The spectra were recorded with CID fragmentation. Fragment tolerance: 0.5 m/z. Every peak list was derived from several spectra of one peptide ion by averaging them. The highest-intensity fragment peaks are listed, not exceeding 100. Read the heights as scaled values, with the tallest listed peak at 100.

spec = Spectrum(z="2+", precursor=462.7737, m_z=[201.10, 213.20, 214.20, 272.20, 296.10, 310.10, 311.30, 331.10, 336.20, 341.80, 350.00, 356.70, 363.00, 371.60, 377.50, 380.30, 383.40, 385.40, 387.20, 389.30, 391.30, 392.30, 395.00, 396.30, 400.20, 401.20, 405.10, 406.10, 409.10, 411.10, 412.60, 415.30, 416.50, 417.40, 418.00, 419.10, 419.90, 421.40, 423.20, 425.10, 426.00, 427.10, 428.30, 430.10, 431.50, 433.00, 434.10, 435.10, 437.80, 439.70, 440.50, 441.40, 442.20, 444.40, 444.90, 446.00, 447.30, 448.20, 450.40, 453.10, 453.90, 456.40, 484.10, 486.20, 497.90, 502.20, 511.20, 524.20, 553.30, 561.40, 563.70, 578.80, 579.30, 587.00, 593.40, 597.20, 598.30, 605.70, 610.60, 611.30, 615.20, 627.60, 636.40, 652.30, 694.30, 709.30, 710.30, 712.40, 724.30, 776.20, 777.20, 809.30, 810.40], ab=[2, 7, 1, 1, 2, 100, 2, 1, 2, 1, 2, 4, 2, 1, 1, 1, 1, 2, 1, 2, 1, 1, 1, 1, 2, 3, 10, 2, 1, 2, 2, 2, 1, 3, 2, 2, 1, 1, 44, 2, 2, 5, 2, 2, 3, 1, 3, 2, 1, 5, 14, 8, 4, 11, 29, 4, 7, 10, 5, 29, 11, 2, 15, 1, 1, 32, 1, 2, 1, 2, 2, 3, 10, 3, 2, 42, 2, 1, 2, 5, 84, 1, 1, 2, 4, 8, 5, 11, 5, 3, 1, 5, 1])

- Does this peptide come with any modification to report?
  None to report.

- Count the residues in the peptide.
  Length: 9 residues.

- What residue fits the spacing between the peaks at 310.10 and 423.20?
  The peaks are 113.10 apart, matching leucine or isoleucine (L/I) with residue mass 113.08.

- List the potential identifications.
  - VTISTLPPP: 99%

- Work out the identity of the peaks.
  y2 213.20; y3 310.10; b4 401.20; y4 423.20; b5-H2O 484.10; b5 502.20; y5 524.20; b6-H2O 597.20; b6-H2O isotope 598.30; y6 611.30; b6 615.20; b7-H2O 694.30; b7 712.40; y7 724.30; b8 809.30; b8 isotope 810.40

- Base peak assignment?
  m/z 310.10 is labelled y3, which refers to the last 3 residues (PPP), charge 1+.